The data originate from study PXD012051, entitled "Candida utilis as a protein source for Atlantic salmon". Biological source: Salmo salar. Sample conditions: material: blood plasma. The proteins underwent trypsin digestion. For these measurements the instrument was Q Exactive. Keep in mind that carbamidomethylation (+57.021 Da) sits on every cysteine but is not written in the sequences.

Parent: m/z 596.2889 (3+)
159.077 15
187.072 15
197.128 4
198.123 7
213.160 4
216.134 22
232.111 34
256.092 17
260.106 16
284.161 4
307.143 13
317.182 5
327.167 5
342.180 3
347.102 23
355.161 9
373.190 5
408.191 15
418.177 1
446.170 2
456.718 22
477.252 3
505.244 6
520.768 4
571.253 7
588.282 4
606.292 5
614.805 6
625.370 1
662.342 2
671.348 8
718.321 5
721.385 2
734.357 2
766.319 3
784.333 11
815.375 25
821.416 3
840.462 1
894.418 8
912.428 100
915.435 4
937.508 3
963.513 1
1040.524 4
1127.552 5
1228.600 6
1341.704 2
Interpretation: GECVLTSKPPFYTCK (0.99)
Molecular formula: C79H123N19O24S2; Calculated monoisotopic mass: 1785.8430 Da; Mass error: +1.1 ppm; Matched intensity: 84%; Protein match: trypsin (habp2, A0A1S3N3C0); Protein positions: 130-144; Taxon: Salmo salar; Neutral mass: 1785.845 Da
Peak assignments: y2 = 307.143 | y3 = 408.191 | y4 = 571.253 | y5 = 718.321 | y6 = 815.375 | y7 = 912.428 | y7 2+ = 456.718 | y8 = 1040.524 | y8 2+ = 520.768 | y9 = 1127.552 | y10 = 1228.600 | y10 2+ = 614.805 | y11 2+ = 671.348 | b2 = 187.072 | b3 = 347.102 | b4 = 446.170 | y7-H2O = 894.418 | y10-NH3 2+ = 606.292 | y11-H2O 2+ = 662.342 | a2 = 159.077 | a4 = 418.177 | internal SK-H2O = 198.123 | internal VL = 213.160 | internal SK = 216.134 | internal CV-CO = 232.111 | internal CV = 260.106 | internal TSK = 317.182 | internal PPF = 342.180 | internal CVL = 373.190 | internal PPFY = 505.244 | internal PPFYTC = 766.319